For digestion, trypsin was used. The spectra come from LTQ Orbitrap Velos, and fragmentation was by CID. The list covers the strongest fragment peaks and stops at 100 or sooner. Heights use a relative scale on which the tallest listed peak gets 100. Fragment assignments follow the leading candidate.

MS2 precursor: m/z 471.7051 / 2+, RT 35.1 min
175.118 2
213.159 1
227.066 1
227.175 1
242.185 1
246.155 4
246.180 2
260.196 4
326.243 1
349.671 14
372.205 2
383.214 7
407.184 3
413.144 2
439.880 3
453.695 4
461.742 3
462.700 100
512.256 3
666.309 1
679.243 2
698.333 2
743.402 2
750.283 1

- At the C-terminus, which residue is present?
  R, that is, arginine.

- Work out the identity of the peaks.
  462.70 [parent-H2O^2]; 349.67 [y5^2]; 383.21 [y3]; 246.16 [y2]; 407.18 [y6^2]; 512.26 [y4]; 698.33 [y5]; 175.12 [y1]; 413.14 [b3-H2O]; 679.24 [b5-H2O]; 750.28 [b6-H2O]; 227.07 [b2-H2O]

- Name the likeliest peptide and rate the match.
  1. EDWEHAR (secure, 99%)

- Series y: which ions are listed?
  y1, y2, y3, y4, y5 and y6.

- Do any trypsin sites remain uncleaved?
  No site was missed.

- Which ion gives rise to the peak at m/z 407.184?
  The annotation at m/z 407.184 is y6^2, which stands for the last 6 residues (DWEHAR), charge 2+.

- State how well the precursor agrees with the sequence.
  The error is -3.7 ppm relative to the theoretical m/z of 471.7068.